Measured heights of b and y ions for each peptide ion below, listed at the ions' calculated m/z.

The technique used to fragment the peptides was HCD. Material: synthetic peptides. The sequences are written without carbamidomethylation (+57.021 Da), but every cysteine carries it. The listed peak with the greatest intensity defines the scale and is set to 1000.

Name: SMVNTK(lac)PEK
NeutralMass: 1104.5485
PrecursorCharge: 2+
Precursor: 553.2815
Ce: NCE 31
mz: [147.113,219.080,276.155,287.166,318.148,337.690,373.208,394.711,415.707,432.191,444.245,509.766,533.239,573.324,674.372,733.355,788.415,830.408,887.483,959.450,1018.524]
intensity: [152,1000,56,2,105,3,844,18,5,18,38,16,16,217,276,19,771,1,731,3,11]
ion: ["y1","b2","y2","y4^2","b3","y5^2","y3","y6^2","b7^2","b4","y7^2","y8^2","b5","y4","y5","b6","y6","b7","y7","b8","y8"]

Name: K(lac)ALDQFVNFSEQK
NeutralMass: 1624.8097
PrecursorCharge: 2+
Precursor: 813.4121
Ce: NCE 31
mz: [147.113,272.160,275.171,385.245,404.214,491.246,500.271,568.293,628.330,638.314,677.836,713.354,740.359,752.357,775.398,851.426,874.467,998.494,1126.553,1135.578,1241.580,1354.664,1425.701,1479.711]
intensity: [250,1000,91,571,70,280,237,15,64,214,15,18,76,513,76,338,23,261,128,20,370,311,95,2]
ion: ["y1","b2","y2","b3","y3","y4","b4","b9^2","b5","y5","y11^2","y12^2","b12^2","y6","b6","y7","b7","y8","y9","b9","y10","y11","y12","b12"]

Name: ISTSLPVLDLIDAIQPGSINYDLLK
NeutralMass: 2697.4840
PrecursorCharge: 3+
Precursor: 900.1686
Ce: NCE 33
mz: [147.113,201.123,373.281,389.203,488.308,502.287,560.306,599.340,698.408,765.414,878.498,926.519,965.530,1022.552,1119.604,1247.663,1360.747,1546.811]
intensity: [115,102,53,91,86,66,158,201,64,92,57,71,97,135,1000,75,56,69]
ion: ["y1","b2","y3","b4","y4","b5","y10^2","b6","b7","y6","y7","b9","y8","y9","y10","y11","y12","y14"]

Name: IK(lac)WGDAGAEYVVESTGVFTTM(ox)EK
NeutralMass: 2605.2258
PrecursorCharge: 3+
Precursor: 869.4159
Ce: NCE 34
mz: [147.113,314.207,423.191,436.215,436.219,500.740,524.238,582.272,625.286,631.806,772.355,800.394,871.423,871.431,928.444,1000.473,1029.492,1116.524,1163.537,1344.635]
intensity: [441,708,604,149,149,185,243,153,274,126,396,219,458,458,452,1000,177,426,421,243]
ion: ["y1","b2","y3","y7^2","b8^2","b9^2","y4","b10^2","y5","b11^2","y6","b7","y7","b8","y8","b9","y9","y10","b10","y12"]

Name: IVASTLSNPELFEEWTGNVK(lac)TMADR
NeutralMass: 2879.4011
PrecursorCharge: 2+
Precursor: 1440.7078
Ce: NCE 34
mz: [175.119,213.160,284.197,290.146,361.183,371.229,472.277,492.223,585.361,593.271,672.393,793.387,892.456,1006.499,1047.994,1063.520,1164.568,1350.647,1479.690,1608.732,1755.801,1868.885]
intensity: [762,512,351,323,389,246,222,380,132,685,74,804,183,182,94,935,1000,961,517,671,509,280]
ion: ["y1","b2","b3","y2","y3","b4","b5","y4","b6","y5","b7","y6","y7","y8","y17^2","y9","y10","y11","y12","y13","y14","y15"]